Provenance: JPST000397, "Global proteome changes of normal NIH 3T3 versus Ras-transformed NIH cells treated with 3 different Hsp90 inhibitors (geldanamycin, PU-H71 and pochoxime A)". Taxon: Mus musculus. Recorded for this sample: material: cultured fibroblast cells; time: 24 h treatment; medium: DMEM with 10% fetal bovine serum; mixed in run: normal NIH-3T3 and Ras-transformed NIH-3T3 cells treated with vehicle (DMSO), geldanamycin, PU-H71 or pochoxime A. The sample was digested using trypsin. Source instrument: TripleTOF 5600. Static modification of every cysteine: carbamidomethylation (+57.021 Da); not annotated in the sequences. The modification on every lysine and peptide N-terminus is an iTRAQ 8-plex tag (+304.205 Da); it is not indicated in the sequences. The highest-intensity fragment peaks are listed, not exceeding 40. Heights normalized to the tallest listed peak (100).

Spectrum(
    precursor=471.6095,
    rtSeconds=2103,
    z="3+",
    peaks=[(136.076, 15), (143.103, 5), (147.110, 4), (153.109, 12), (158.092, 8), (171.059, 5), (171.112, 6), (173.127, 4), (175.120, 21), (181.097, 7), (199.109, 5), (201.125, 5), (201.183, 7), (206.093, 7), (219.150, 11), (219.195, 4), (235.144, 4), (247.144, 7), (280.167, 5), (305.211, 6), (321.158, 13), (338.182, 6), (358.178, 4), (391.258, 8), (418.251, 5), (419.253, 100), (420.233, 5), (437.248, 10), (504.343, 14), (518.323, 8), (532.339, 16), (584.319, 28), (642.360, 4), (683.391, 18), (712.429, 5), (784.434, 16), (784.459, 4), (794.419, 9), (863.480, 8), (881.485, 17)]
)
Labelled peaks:
175.120 → y(1) +R
338.182 → y(2) +Y
437.248 → y(3) +V
584.319 → y(4) +F
683.391 → y(5) +V
784.434 → y(6) +T
881.485 → y(7) +P
419.253 → b(1) +N
532.339 → b(2) +L
158.092 → y(1)-NH3
321.158 → y(2)-NH3
863.480 → y(7)-H2O
712.429 → b(4)-H2O
391.258 → a(1)
504.343 → a(2)
171.112 → int PT-CO
173.127 → int TV-CO
181.097 → int PT-H2O
199.109 → int PT
201.125 → int TV
219.150 → int VF-CO
247.144 → int VF
136.076 → immonium Y
305.211 → whole tag
Candidate sequences:
#1 NLPTVFVYR: 0.99
PTMs: only the fixed ones
Chemical formula: C60[13C]7H105N16[15N]O16
Matched intensity: 80%
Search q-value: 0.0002